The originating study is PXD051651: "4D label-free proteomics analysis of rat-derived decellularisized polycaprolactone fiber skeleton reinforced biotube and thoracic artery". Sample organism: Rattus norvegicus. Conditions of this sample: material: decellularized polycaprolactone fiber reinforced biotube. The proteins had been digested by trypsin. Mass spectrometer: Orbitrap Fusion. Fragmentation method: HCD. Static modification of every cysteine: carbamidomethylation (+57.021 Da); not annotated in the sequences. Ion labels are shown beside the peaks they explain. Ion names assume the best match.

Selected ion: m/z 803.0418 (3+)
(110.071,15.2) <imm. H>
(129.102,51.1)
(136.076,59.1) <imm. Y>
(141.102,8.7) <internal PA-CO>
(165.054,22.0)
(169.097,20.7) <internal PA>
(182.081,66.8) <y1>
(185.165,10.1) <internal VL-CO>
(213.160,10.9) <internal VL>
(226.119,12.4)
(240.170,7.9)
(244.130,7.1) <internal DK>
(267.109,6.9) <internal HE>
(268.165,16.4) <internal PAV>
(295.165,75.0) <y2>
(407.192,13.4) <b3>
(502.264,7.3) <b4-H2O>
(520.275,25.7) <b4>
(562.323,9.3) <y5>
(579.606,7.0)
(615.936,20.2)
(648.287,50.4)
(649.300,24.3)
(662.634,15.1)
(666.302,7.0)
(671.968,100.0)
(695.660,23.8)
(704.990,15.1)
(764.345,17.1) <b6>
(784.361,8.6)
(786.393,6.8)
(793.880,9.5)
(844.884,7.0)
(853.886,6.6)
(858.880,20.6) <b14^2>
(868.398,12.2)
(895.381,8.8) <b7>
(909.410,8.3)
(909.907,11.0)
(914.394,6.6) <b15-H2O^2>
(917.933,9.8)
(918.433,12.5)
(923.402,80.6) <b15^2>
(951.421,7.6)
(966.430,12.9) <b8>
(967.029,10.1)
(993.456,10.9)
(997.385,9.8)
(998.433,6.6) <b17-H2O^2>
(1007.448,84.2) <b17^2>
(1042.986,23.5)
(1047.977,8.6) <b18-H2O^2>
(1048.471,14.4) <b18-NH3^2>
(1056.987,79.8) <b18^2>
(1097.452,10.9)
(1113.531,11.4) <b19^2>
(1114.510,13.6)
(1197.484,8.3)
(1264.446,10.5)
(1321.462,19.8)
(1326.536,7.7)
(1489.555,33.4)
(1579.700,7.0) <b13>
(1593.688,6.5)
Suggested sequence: YDKIEDMAMMTHLHEPAVLY [0.99]
Formula: C107H163N25O32S3
Error: -0.9 ppm
Intensity explained: 53%
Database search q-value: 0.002
Peptide ends: one end was not made by the enzyme
Residues the ladder does not order: Y1-K3, E5-D6, M9-L13, P16-A17